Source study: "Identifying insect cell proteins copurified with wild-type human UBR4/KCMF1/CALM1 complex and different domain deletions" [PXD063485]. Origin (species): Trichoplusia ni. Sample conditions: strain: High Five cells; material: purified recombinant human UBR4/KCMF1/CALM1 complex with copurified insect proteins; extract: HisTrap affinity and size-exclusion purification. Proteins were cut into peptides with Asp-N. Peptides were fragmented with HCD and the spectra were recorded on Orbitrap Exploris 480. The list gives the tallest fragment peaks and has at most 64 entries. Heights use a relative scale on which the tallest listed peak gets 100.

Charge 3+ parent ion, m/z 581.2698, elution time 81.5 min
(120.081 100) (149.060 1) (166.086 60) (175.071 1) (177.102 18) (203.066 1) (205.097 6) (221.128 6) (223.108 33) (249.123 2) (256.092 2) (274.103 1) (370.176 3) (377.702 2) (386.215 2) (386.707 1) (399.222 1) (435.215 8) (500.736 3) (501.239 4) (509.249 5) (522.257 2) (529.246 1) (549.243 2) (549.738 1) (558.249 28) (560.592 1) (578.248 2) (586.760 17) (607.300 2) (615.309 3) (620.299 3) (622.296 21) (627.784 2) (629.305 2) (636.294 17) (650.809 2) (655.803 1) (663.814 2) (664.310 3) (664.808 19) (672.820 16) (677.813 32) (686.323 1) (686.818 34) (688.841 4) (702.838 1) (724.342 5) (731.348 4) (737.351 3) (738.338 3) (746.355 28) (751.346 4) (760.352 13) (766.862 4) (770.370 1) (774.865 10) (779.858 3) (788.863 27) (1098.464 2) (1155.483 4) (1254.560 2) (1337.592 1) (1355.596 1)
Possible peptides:
* DSAARPRDMDGVTFGF (0.99)
Modifications: none
Chemical formula: C74H112N22O25S
Precursor error: -0.8 ppm
Share of listed intensity explained: 71%
Residues the ladder does not order: D1-S2, A4-R5, P6-R7
Peak annotations:
(120.081 100)[imm F] (149.060 1)[?] (166.086 60)[y1] (175.071 1)[a2] (177.102 18)[?] (203.066 1)[b2] (205.097 6)[y2-H2O] (221.128 6)[internal TF-CO] (223.108 33)[y2] (249.123 2)[internal TF] (256.092 2)[b3-H2O] (274.103 1)[b3] (370.176 3)[y3] (377.702 2)[b7^2] (386.215 2)[internal SAAR] (386.707 1)[?] (399.222 1)[?] (435.215 8)[b8^2] (500.736 3)[b9^2] (501.239 4)[b5] (509.249 5)[?] (522.257 2)[?] (529.246 1)[?] (549.243 2)[b10-H2O^2] (549.738 1)[b10-NH3^2] (558.249 28)[b10^2] (560.592 1)[?] (578.248 2)[b11-NH3^2] (586.760 17)[b11^2] (607.300 2)[?] (615.309 3)[?] (620.299 3)[?] (622.296 21)[?] (627.784 2)[b12-NH3^2] (629.305 2)[?] (636.294 17)[b12^2] (650.809 2)[?] (655.803 1)[?] (663.814 2)[?] (664.310 3)[?] (664.808 19)[?] (672.820 16)[?] (677.813 32)[b13-H2O^2] (686.323 1)[?] (686.818 34)[b13^2] (688.841 4)[?] (702.838 1)[?] (724.342 5)[?] (731.348 4)[?] (737.351 3)[?] (738.338 3)[?] (746.355 28)[?] (751.346 4)[b14-H2O^2] (760.352 13)[b14^2] (766.862 4)[?] (770.370 1)[y14^2] (774.865 10)[?] (779.858 3)[b15-H2O^2] (788.863 27)[b15^2] (1098.464 2)[b10-NH3] (1155.483 4)[b11-NH3] (1254.560 2)[b12-NH3] (1337.592 1)[?] (1355.596 1)[b13-NH3]